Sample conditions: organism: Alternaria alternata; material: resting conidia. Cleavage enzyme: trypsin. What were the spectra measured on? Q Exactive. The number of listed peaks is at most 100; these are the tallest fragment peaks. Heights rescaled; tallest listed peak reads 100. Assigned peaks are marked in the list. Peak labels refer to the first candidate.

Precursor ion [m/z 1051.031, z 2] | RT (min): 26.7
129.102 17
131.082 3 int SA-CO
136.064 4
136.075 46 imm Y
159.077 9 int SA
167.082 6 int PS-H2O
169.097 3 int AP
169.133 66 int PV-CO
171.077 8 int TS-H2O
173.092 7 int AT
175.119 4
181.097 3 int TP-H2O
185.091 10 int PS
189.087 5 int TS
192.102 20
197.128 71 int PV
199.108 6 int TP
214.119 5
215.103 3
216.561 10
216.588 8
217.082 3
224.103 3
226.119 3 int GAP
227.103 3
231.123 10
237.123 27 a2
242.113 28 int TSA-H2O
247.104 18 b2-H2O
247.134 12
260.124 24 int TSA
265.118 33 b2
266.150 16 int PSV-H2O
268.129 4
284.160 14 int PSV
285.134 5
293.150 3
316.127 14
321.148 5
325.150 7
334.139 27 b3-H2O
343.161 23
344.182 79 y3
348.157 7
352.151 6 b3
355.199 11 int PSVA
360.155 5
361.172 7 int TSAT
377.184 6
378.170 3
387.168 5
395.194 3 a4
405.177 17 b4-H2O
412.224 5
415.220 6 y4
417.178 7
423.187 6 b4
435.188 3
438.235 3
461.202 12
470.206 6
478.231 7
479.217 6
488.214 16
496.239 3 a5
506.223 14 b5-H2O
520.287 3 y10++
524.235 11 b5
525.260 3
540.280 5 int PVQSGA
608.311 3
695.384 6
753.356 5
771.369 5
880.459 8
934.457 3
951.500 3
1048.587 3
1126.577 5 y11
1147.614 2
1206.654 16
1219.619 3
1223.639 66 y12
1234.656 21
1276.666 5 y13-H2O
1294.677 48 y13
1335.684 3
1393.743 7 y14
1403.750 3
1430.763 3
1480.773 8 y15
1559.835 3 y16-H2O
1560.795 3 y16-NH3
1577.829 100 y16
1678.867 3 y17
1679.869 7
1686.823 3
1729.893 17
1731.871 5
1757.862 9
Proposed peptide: YTSATPSVAPSRPVQSGAPVE
Assignment confidence: almost certain
PTMs: none; Theoretical neutral mass: 2100.0487 Da; Matched intensity: 69%; Specificity: one end was not made by the enzyme; Order not fixed by the main ion series: Y1-T2, R12-G17, P19-E21